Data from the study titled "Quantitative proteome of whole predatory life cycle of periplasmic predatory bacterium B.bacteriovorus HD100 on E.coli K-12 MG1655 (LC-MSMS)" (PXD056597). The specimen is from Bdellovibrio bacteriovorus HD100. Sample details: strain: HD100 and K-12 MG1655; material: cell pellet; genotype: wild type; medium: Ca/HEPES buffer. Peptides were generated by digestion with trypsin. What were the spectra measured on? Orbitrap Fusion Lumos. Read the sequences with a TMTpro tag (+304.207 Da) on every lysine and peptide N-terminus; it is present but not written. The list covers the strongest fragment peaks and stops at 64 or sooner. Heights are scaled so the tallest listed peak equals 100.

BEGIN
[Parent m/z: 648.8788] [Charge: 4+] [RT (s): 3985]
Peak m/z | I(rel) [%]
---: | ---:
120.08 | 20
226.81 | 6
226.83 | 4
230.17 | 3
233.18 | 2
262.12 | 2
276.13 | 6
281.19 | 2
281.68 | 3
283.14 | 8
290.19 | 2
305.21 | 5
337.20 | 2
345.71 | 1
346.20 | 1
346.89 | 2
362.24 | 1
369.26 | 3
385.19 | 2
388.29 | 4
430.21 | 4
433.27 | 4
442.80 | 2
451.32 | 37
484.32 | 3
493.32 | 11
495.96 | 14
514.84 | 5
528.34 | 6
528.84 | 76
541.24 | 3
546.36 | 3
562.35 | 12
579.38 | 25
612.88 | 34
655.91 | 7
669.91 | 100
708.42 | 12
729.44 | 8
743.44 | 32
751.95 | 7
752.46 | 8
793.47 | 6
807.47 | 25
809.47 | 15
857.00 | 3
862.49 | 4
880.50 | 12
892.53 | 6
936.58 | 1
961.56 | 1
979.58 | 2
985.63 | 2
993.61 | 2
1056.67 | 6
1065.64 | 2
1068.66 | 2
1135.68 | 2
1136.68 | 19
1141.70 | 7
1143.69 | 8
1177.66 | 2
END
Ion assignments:
mz,ion
451.32,y1 +K
579.38,y2 +Q
290.19,y2++
708.42,y3 +E
809.47,y4 +T
880.50,y5 +A
979.58,y6 +V
369.26,b1++ +K
442.80,b2++ +F
985.63,b3 +T
493.32,b3++
1056.67,b4 +A
528.84,b4++
612.88,b6++ +PA
669.91,b7++ +N
743.44,b8++ +F
807.47,b9++ +Q
857.00,b10++ +V
562.35,y2-NH3
281.68,y2-NH3++
345.71,y3-H2O++
346.20,y3-NH3++
862.49,y5-H2O
961.56,y6-H2O
484.32,b3-H2O++
262.12,int. NF
276.13,int. FQ
283.14,int. PAN
430.21,int. PANF
120.08,F immonium
305.21,cleaved tag
Proposed peptides: {"KFTAPANFQVATEQK": "99%"}
Mods: only the fixed ones
Error: -1.2 ppm
Share of listed intensity explained: 76%
Backbone bonds with an ion: 13 of 14
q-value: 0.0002
Protein match: Xanthine dehydrogenase (xdhA, Q6MJY3)
Species: Bdellovibrio bacteriovorus
Observed mass: 2591.486 Da